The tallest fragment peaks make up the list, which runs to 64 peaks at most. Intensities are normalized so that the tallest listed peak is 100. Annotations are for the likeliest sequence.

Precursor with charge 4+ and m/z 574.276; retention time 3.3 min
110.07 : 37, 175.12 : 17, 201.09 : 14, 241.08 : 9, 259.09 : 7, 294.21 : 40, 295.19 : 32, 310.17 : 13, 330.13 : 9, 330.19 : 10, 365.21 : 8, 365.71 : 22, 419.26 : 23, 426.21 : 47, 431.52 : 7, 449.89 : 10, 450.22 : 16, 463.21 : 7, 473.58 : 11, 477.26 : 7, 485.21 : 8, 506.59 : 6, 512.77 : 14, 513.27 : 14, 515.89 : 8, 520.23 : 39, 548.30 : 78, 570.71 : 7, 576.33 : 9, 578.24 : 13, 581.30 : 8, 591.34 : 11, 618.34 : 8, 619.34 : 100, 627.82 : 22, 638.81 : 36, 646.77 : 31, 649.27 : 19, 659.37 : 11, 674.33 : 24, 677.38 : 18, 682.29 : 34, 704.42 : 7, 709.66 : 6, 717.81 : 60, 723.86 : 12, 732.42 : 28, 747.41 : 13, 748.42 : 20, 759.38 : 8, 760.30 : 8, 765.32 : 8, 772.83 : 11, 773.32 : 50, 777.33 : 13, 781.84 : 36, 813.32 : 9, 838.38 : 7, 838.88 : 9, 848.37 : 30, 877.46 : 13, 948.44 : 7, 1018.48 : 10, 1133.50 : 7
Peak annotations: 110.07: Imm-H; 175.12: y1; 201.09: int(EA); 419.26: b1; 431.52: y11^3; 463.21: y3; 520.23: y4; 548.30: b2; 578.24: y10^2; 591.34: a3; 619.34: b3; 638.81: b9^2; 646.77: y11^2; 649.27: y5; 674.33: b10^2; 682.29: y12^2; 704.42: a4; 717.81: y13^2; 723.86: b11^2; 732.42: b4; 759.38: b12^2; 760.30: y6-NH3; 772.83: y14-H2O^2; 773.32: y14-NH3^2; 777.33: y6; 781.84: y14^2; 838.38: y15^2; 838.88: y15^2 M+1; 848.37: y7; 1018.48: y9
Peptide: [TMTpro]-NEAIQAAHDAVAQEGQC[Carbamidomethyl]R with a sodium ion in place of a proton (+21.982 Da); the site is not settled
ID confidence: probable
Source protein: Ubiquitin carboxyl-terminal hydrolase isozyme L1 (UCHL1, P09936)
Location: 136-153
Taxon: Homo sapiens
Neutral mass: 2293.075 Da

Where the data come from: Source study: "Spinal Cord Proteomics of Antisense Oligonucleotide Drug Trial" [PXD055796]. Taxonomy: Homo sapiens. Recorded for this sample: run type: fraction series; material: spinal cord tissue; extract: high-pH reversed-phase peptide fraction; fraction: 49. The proteins were cleaved with trypsin. Fragment spectra were generated by HCD and measured on Orbitrap Astral.